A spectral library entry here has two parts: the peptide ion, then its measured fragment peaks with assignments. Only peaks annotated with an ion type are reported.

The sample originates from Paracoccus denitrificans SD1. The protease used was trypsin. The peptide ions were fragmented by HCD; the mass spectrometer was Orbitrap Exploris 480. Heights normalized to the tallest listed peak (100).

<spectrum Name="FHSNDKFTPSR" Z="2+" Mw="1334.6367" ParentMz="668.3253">
<mz_array>285.1345 1051.5157 594.7921 659.8207 257.1385 359.2039 735.4058 585.7882 607.3170 372.1667 175.1189 586.2819 110.0716 460.2498 965.4804 964.4828 601.2330 526.2571 1034.4844 977.4437 850.4370 120.0807 729.3301 225.0979</mz_array>
<intensity_array>100 79 47 26 22 19 19 15 15 14 13 12 12 12 11 11 6 6 5 4 4 3 3 3</intensity_array>
<annotation>"b2" "y9" "y10²⁺" "p-NH3²⁺" "a2" "y3" "y6" "y10-H2O²⁺" "y5" "b3" "y1" "y10-NH3²⁺" "imm. H" "y4" "y8 isotope" "y8" "b5" "y9²⁺" "y9-NH3" "b8" "y7" "imm. F" "b6" "internal HS"</annotation>
</spectrum>
Conf.: confident

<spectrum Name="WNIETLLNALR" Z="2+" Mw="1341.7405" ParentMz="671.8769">
<mz_array>159.0916 301.1288 929.5414 1042.6228 800.4978 284.1028 586.3674 699.4515 473.2830 1156.6749 175.1187 911.5302 228.1343 200.1392 414.2119 397.1868 359.2391 288.2036 456.2514 102.0554 215.1395</mz_array>
<intensity_array>100 81 80 72 71 68 44 33 28 24 17 12 11 9 5 5 4 3 3 3 3</intensity_array>
<annotation>"imm. W" "b2" "y8" "y9" "y7" "b2-NH3" "y5" "y6" "y4" "y10" "y1" "y8-H2O" "internal NI" "internal NI-CO" "b3" "b3-NH3" "y3" "y2" "y4-NH3" "imm. E" "internal TL"</annotation>
</spectrum>
Conf.: confident

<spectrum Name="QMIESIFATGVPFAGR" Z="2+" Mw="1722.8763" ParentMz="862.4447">
<mz_array>1022.5404 547.2983 875.4716 804.4346 260.1060 1351.7001 1222.6573 703.3881 1464.7842 232.1109 356.1624 373.1899 853.9379 1135.6257 853.4385 242.0954 571.2525 484.2213 243.1332 485.2067 312.1548 355.1790 572.2423 589.2656 530.2715 684.3369 232.1394 646.3674 502.2313 175.1188 330.1651 120.0809 303.1765 245.1299 243.0793 1334.6877 831.4103 1159.5718 1004.5228 1333.6924 201.1231 217.1360 902.4418 215.1385 674.3507 702.3474</mz_array>
<intensity_array>100 70 50 42 40 37 34 34 25 23 22 21 21 21 19 14 14 11 11 10 10 9 9 8 8 7 6 6 6 6 6 5 4 3 3 3 3 3 3 3 3 3 3 3 2 2</intensity_array>
<annotation>"y10" "y5" "y9" "y8" "b2" "y13" "y12" "y7" "y14" "a2" "b3-NH3" "b3" "p-NH3²⁺" "y11" "p-H2O²⁺" "b2-H2O" "b5-H2O" "b4-H2O" "internal IE" "b4-NH3" "internal IES-H2O" "b3-H2O" "b5-NH3" "b5" "y5-NH3" "b6-H2O" "y2" "y6" "b4" "y1" "internal IES" "imm. F" "y3" "internal MI" "b2-NH3" "y13-H2O isotope" "b7-H2O" "b11-H2O" "y10-H2O" "y13-H2O" "internal SI" "internal MI-CO" "b8-H2O" "internal IE-CO" "a6" "b6"</annotation>
</spectrum>
Conf.: confident

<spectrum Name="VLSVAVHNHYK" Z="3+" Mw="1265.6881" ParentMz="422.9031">
<mz_array>185.1648 159.1128 527.7748 868.4415 187.1077 258.1444 698.3366 434.7249 213.1599 147.1128 310.1760 561.2797 136.0757 484.2572 584.3170 797.4038 129.1023 349.6712 110.0717 399.2057 130.0865 447.2357 143.1178 282.1820 201.1241 252.1086 519.2659 173.1285 171.1127 681.3140 575.3121 518.7667 967.5076 426.2122 851.4168 300.1920 371.2291 552.2331 389.1679 544.2547 101.1078 308.1725</mz_array>
<intensity_array>100 66 51 37 33 31 29 28 25 19 17 17 17 16 16 15 14 14 13 12 11 11 9 9 8 8 7 6 6 6 6 6 5 5 5 4 4 4 3 3 3 2</intensity_array>
<annotation>"a2" "internal SV-CO" "y9²⁺" "y7" "internal SV" "internal SVA" "y5" "y7²⁺" "b2" "y1" "y2" "y4" "imm. Y" "y8²⁺" "y10²⁺" "y6" "y1-H2O" "y5²⁺" "imm. H" "y6²⁺" "y1-NH3" "y3" "internal VA-CO" "b3-H2O" "internal LS" "internal HN" "y9-NH3²⁺" "internal LS-CO" "internal VA" "y5-NH3" "y10-H2O²⁺" "y9-H2O²⁺" "y8" "y7-NH3²⁺" "y7-NH3" "b3" "internal LSVA" "internal HNHY" "internal HNH" "y4-NH3" "imm. K" "internal AVH"</annotation>
</spectrum>
Conf.: confident

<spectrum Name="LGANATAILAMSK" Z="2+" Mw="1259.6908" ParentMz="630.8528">
<mz_array>171.1126 834.4780 733.4301 905.5078 436.2237 549.3074 1147.6073 1019.5512 129.1026 242.1502 365.1858 234.1449 662.3901 147.1124 143.1178 339.1662 314.1452 243.1087 87.0560 104.0532 130.0864 1130.5775 298.2129</mz_array>
<intensity_array>100 90 59 52 45 43 43 42 36 34 32 30 29 22 19 19 19 18 16 15 14 13 12</intensity_array>
<annotation>"b2" "y8" "y7" "y9" "y4" "y5" "y12" "y10" "y1-H2O" "b3" "y3" "y2" "y6" "y1" "a2" "b4-NH3" "internal GANA" "internal GAN" "imm. N" "imm. M" "y1-NH3" "y12-NH3" "internal AIL"</annotation>
</spectrum>
Conf.: confident